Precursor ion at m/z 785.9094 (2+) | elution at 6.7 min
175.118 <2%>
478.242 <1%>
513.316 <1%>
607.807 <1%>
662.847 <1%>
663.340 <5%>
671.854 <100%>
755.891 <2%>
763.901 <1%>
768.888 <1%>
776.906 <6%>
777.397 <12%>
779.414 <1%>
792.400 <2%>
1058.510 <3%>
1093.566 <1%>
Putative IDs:
1. IDKRHEKGEMTAR - 0.99
Modified residues: none
Elemental formula: C64H111N23O21S
Monoisotopic mass: 1569.8046 Da
Explained intensity: 97%
Backbone bonds with an ion: 7 of 12
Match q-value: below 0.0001
From protein: Carboxyl transferase (Amuc_0201, B2UM96)
Position in protein: 27-39
Taxon: Akkermansia muciniphila
Neutral mass: 1569.804 Da
Residues the ladder does not order: I1-D2, H5-E6, K7-E9, M10-T11
Ion assignments: 175.118 = y1; 478.242 = y4; 792.400 = y7; 1058.510 = y9; 607.807 = y10²⁺; 671.854 = y11²⁺; 513.316 = b4; 779.414 = b6; 1093.566 = b9; 663.340 = b11²⁺; 662.847 = y11-H2O²⁺; 776.906 = precursor-H2O²⁺; 777.397 = precursor-NH3²⁺

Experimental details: Sample species: Akkermansia muciniphila ATCC BAA-835. The sample: strain: MucT (ATCC BAA-835); material: cells; medium: basal medium; treatment: vehicle control; time: 21 h. Digestion enzyme: trypsin. Spectra were recorded on Orbitrap Exploris 480 using HCD fragmentation.